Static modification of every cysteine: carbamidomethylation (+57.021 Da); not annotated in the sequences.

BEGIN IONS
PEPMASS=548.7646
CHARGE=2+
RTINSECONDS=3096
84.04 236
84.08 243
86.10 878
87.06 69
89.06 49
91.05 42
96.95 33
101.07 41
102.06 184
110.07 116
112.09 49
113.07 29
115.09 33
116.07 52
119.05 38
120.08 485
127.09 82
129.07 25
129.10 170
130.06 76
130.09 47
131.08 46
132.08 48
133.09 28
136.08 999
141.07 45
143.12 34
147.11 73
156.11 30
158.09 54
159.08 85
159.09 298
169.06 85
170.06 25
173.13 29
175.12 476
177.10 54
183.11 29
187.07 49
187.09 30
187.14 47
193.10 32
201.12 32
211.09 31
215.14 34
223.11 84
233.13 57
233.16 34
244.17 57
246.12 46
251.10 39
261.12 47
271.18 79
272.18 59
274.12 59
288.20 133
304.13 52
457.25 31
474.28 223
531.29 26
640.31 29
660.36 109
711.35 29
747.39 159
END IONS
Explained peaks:
mz,ion
84.04,imm. E-H2O
86.10,imm. L/I
102.06,a(1)
112.09,imm. R-NH3
136.08,imm. Y
158.09,y(1)-NH3
159.08,a(2)
159.09,imm. W
169.06,b(2)-H2O
175.12,y(1)
187.07,b(2)
223.11,YS-CO internal
246.12,SW-CO internal
251.10,YS internal
271.18,y(2)-NH3
274.12,SW internal
288.20,y(2)
457.25,y(3)-NH3
474.28,y(3)
660.36,y(4)
747.39,y(5)
Shortlist:
* EGYSWWIR | 99%
PTMs: none; Mass error: +0.8 ppm; Bond coverage: 6 of 7; Precursor neutral mass: 1095.515 Da

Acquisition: Digestion enzyme: trypsin. Precursor fragmentation: HCD.